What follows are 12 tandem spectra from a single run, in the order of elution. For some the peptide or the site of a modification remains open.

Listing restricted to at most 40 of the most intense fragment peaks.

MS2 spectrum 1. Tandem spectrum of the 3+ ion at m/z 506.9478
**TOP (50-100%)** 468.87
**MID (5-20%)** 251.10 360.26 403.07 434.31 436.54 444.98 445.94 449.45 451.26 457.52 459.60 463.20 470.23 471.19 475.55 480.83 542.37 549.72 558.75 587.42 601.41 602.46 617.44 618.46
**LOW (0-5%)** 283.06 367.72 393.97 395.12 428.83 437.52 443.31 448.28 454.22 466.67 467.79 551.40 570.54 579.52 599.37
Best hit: DKRFANWLKNAR
Reliability: fairly high
Next best: nothing close
Explained peaks: y3 360.26; y11^3 468.87; y4-NH3 471.19; y5 601.41; y5 13C 602.46

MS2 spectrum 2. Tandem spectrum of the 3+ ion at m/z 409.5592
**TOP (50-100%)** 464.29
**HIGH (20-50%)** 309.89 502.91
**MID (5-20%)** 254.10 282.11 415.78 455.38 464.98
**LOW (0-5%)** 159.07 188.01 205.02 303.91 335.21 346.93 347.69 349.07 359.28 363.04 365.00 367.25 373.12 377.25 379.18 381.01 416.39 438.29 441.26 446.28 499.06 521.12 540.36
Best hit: AIYKMVGSMVK
Reliability: very low
Next best: DALIHRIQFGG (very low)
Another sequence also explains some of the peaks.
Explained peaks (top candidate): b5^2 303.91; y4 464.29; y5 521.12

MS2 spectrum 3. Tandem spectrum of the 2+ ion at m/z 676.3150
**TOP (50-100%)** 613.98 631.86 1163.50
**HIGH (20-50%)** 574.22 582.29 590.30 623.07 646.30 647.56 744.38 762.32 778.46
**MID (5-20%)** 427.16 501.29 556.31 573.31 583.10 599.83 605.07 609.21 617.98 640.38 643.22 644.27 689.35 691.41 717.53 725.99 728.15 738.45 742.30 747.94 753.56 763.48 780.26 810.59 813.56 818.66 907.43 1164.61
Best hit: DESIESTSTNVVA
Reliability: fairly high
Next best: nothing close
Explained peaks: b4-H2O 427.16; b5-H2O 556.31; y6-NH3 573.31; b5 574.22; y6 590.30; b6-H2O 643.22; y7 691.41; b7-H2O 744.38; b7 762.32; b7 13C 763.48; y8 778.46; y9 907.43; b11 1163.50; b11 13C 1164.61

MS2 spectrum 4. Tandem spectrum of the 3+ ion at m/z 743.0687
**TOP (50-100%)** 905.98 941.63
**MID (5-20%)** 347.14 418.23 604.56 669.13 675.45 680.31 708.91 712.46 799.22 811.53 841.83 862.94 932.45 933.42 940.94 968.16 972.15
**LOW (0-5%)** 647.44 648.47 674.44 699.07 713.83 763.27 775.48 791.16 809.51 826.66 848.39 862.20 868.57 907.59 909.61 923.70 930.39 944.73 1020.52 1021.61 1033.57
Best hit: DAVPLKTALANLSASKTQAPSSG
Reliability: fairly high
Next best: nothing close
Explained peaks: y4 347.14; y5 418.23; b12^2 604.56; y7 647.44; b22-H2O^3 or b22-NH3^3 712.46; y8 775.48; b16^2 791.16; b18^2 905.98; b9 909.61; b19-H2O^2 or b19-NH3^2 932.45; b19^2 940.94; y11 1020.52

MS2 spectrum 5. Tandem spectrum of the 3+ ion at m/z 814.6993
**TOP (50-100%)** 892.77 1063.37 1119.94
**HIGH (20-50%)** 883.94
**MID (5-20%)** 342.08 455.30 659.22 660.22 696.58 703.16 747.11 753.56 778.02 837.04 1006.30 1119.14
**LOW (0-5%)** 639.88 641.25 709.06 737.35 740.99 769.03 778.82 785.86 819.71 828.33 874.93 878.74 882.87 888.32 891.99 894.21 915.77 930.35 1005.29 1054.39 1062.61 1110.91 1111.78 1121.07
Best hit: DGVDNSHVSHTELYTQPEDIW
Reliability: fairly high
Next best: nothing close
Explained peaks: b12^2 639.88; y5-H2O 641.25; y5 659.22; y5 13C 660.22; b13^2 696.58; b20^3 747.11; b14^2 778.02; b15^2 828.33; y7 888.32; b16^2 892.77; b19^2 1063.37; b20^2 1119.94

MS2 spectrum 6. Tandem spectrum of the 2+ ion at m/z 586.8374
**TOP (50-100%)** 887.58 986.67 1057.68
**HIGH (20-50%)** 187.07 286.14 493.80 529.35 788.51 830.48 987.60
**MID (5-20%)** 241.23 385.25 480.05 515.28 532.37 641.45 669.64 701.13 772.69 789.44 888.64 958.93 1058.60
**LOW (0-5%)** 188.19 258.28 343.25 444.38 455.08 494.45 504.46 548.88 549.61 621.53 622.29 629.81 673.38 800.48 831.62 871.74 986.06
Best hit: DAVVFKAVGVAP
Reliability: fairly high
Next best: nothing close
Explained peaks: b2 or y2 187.07; a3 258.28; b3 or y3 286.14; y4 343.25; b4 385.25; y10^2 or b10^2 493.80; a5 504.46; b5-NH3 515.28; y11^2 or b11^2 529.35; b5 532.37; y7 641.45; y8 788.51; y8 13C 789.44; b8 830.48; b8 13C 831.62; y9 887.58; y9 13C 888.64; y10 986.67; y10 13C 987.60; y11 1057.68; y11 13C 1058.60

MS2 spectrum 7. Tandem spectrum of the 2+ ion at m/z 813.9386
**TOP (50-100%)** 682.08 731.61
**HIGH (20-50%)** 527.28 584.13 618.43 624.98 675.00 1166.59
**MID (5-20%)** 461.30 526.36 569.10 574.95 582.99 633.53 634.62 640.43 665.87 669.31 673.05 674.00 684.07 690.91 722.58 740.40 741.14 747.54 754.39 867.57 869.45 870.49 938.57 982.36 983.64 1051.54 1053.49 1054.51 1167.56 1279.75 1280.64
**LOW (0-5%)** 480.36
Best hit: DPRDGQTVIAILTVE
Reliability: high
Next best: nothing close
Explained peaks: y4 461.30; b10^2 527.28; b11^2 584.13; b12^2 640.43; b6 669.31; b13^2 690.91; b14-H2O^2 731.61; b14^2 or y7-H2O 740.40; y14-H2O^2 747.54; b8 869.45; b8 13C 870.49; b9 982.36; b10 1053.49; b10 13C 1054.51; b11 1166.59; b11 13C 1167.56; b12 1279.75; b12 13C 1280.64

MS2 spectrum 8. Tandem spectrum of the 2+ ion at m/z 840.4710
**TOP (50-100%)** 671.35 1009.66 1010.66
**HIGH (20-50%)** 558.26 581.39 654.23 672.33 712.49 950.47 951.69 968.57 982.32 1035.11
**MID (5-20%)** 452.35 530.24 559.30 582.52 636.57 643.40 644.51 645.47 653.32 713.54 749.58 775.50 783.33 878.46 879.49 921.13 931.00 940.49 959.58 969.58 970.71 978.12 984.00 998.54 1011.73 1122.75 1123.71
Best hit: DFSAHIPSIPKILEL
Reliability: fairly high
Next best: nothing close
Explained peaks: a5 530.24; b5 558.26; b5 13C 559.30; a6 643.40; b6-H2O 653.32; b6 671.35; b6 13C 672.33; y6 712.49; y6 13C 713.54; a9 940.49; b9-H2O 950.47; b9 968.57; b9 13C 969.58; y9 1009.66; y9 13C 1010.66; y10 1122.75

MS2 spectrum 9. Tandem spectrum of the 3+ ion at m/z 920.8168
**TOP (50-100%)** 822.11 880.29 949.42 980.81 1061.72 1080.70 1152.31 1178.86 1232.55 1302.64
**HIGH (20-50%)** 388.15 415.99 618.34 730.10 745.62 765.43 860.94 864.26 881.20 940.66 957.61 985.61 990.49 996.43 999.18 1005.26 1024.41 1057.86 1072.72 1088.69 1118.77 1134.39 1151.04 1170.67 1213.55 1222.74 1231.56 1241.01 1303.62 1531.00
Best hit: DFPVGATLLSVRTTAPNGVVFNVSGNQ
Reliability: fairly high
Next best: nothing close
Explained peaks: y4-NH3 388.15; y6 618.34; b14^2 730.10; y7 or b15^2 765.43; y8 864.26; y17^2 880.29; b19^2 949.42; y19^2 980.81; y11 1134.39; b23^2 1178.86; y12 1231.56; y25-H2O^2 or y25-NH3^2 1241.01; y13 1302.64; y13 13C 1303.62

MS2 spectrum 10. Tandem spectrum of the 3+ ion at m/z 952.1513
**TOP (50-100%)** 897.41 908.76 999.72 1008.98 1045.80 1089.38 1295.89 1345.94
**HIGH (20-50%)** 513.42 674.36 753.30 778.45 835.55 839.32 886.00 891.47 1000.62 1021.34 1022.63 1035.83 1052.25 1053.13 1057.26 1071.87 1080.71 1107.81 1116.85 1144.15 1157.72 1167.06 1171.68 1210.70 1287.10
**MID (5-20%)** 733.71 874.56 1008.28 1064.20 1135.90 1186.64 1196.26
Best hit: DIANVSPLFREQIANFSISQTSGNVF
Reliability: fairly high
Next best: nothing close
Explained peaks: b5 513.42; y8 839.32; b16^2 908.76; b18-H2O^2 999.72; b18^2 1008.98; b19^2 1052.25; b21-H2O^2 1157.72; b21^2 1167.06; y21^2 1171.68; y11 1186.64; b24^2 1295.89

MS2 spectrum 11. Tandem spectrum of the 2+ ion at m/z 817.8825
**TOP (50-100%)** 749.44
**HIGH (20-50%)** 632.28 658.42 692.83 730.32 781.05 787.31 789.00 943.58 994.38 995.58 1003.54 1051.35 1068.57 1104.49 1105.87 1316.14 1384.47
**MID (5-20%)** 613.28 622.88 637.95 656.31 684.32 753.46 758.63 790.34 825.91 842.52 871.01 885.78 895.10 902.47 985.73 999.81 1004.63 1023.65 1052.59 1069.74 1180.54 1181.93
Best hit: DTDGNEPLTGMIASIT
Reliability: low
Next best: nothing close
Explained peaks: b6 632.28; b8 842.52; b9 943.58; y10-H2O 985.73; y10 1003.54; y10 13C 1004.63

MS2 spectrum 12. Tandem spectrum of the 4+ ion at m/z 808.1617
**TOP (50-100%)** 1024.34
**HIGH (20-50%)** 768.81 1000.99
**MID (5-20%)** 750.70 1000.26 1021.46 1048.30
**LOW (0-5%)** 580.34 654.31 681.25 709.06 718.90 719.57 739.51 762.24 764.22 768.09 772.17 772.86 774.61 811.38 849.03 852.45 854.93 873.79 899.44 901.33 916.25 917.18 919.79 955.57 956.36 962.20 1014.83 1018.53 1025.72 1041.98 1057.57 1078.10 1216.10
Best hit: DIAGRGIANPVATFRSVALMLEFMGHQDAAA
Reliability: fairly high
Next best: nothing close
Explained peaks: b20^3 681.25; b19^2 955.57; b28^3 1000.26; b20^2 1021.46; b29^3 1024.34; y19^2 1048.30

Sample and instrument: In terms of species, the sample is from Schizosaccharomyces pombe OY26. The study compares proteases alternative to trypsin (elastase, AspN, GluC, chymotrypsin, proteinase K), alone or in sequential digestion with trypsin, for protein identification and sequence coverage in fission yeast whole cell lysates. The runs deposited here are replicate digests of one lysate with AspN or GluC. The sample: strain: oy26; material: whole cell lysate; extract: in-gel digest with AspN. Cleavage enzyme: Asp-N. Instrument used: LTQ Orbitrap Elite. Fragmentation used: CID. The fragment scans are low resolution (about ±0.5 m/z).